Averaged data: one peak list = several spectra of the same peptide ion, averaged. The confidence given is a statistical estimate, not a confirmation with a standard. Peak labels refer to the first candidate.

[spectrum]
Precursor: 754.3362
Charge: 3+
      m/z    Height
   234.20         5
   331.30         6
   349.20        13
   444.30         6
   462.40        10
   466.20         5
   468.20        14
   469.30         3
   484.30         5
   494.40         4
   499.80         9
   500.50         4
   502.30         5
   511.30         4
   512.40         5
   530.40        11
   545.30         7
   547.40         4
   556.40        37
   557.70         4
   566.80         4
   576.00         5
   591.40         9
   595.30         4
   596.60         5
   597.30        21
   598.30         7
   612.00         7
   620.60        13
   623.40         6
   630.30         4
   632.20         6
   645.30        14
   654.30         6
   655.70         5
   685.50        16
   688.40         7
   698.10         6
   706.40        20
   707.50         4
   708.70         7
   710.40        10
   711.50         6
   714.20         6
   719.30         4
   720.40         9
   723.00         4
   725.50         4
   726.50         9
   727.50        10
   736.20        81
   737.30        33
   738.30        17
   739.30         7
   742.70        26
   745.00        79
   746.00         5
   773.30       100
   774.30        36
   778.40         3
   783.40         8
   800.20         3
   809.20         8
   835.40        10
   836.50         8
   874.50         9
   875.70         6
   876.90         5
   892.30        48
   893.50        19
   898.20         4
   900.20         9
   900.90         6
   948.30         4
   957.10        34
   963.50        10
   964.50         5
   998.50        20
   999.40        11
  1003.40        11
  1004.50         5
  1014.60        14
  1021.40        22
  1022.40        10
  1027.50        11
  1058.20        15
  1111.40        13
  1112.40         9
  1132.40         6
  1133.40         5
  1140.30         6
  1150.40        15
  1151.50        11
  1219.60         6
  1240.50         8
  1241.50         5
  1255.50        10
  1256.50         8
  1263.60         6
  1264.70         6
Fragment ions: 234.20 -> y2 | 349.20 -> y3 | 462.40 -> y4 | 591.40 -> y5 | 706.40 -> y6 | 835.40 -> y7 | 892.30 -> y8 | 1021.40 -> y9 | 511.30 -> y9 2+ | 1150.40 -> y10 | 1263.60 -> y11 | 745.00 -> y13 2+ | 645.30 -> b5 | 773.30 -> b6 | 998.50 -> b8 | 499.80 -> b8 2+ | 1111.40 -> b9 | 556.40 -> b9 2+ | 1240.50 -> b10 | 620.60 -> b10 2+ | 685.50 -> b11 2+ | 778.40 -> b13 2+ | 900.20 -> b15 2+ | 957.10 -> b16 2+ | 1014.60 -> b17 2+ | 1058.20 -> b18 2+ | 444.30 -> y4-H2O | 707.50 -> y6 isotope | 774.30 -> b6 isotope | 999.40 -> b8 isotope | 1022.40 -> y9 isotope | 1112.40 -> b9 isotope | 1151.50 -> y10 isotope | 1241.50 -> b10 isotope
Call: (ac)-TEKDEQPQLEEGEDELDSK
Estimated confidence: 0.99
PTMs: acetylation on the N-terminus; Theoretical neutral mass: 2259.9867 Da; Residues the ladder does not order: T1-E5, P7-Q8

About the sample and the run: Derived from Rattus norvegicus. Frag. method: CID. Fragment masses are of low resolution, good to about 0.5 m/z.